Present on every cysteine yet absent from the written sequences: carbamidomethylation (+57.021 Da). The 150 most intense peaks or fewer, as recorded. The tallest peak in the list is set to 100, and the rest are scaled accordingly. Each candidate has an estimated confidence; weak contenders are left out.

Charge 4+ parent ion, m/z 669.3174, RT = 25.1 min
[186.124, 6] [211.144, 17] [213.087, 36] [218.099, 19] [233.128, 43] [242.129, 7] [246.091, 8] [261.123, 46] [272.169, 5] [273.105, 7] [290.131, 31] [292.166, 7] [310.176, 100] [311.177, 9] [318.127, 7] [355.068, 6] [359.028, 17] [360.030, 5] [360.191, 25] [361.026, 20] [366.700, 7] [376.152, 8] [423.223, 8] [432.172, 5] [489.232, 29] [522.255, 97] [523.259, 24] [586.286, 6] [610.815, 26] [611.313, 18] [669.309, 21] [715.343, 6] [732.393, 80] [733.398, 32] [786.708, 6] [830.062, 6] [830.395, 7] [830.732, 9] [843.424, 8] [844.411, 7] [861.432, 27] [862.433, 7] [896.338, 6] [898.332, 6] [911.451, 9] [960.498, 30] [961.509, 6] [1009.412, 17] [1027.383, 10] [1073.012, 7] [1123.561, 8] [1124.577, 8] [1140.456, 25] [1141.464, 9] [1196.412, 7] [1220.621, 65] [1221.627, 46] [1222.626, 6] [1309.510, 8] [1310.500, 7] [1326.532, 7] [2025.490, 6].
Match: WMNVGHEDDELKPYVEPLPDYK
P(correct): 0.99
Competing matches: nothing close
PTMs: none
Chemical formula: C122H176N28O38S
Precursor mass error: -0.6 ppm
Intensity explained: 80%
Bond coverage: 12 of 21
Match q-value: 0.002
Source protein: Serine/threonine-protein kinase MARK2 (MARK2, Q7KZI7)
Labelled peaks:
y2: 310.176
y4: 522.255
y6: 732.393
y10: 1220.621
internal PY: 261.123
y10 iso1: 1221.627
internal PY-CO: 233.128
internal PD: 213.087
y6 iso1: 733.398
a2: 290.131
y8: 960.498
internal PYVE: 489.232
y7: 861.432
y10++: 610.815
internal PYV: 360.191
y4 iso1: 523.259
y10++ iso1: 611.313
internal PL: 211.144
y2 iso1: 311.177
y21+++ iso2: 830.732
y9: 1123.561
y7-H2O: 843.424
internal PLPD: 423.223
internal MN: 246.091
internal PDY: 376.152
b11-NH3: 1309.510
b2: 318.127
y7 iso1: 862.433
y7-NH3: 844.411
y6++: 366.700
y2-H2O: 292.166
y21+++ iso1: 830.395
b11: 1326.532
y10 iso2: 1222.626
internal PYVEP: 586.286
y21+++: 830.062
y18+++: 715.343
y8 iso1: 961.509
b3: 432.172

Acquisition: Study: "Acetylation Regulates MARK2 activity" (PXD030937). Sample source (organism): Homo sapiens. Sample conditions: strain: 293A; material: immunopurified MARK2 gel band from transfected cells; genotype: MARK2-K82R (kinase inactive) overexpression. Enzyme used for proteolysis: trypsin. How were the spectra acquired? On Q Exactive HF, using HCD.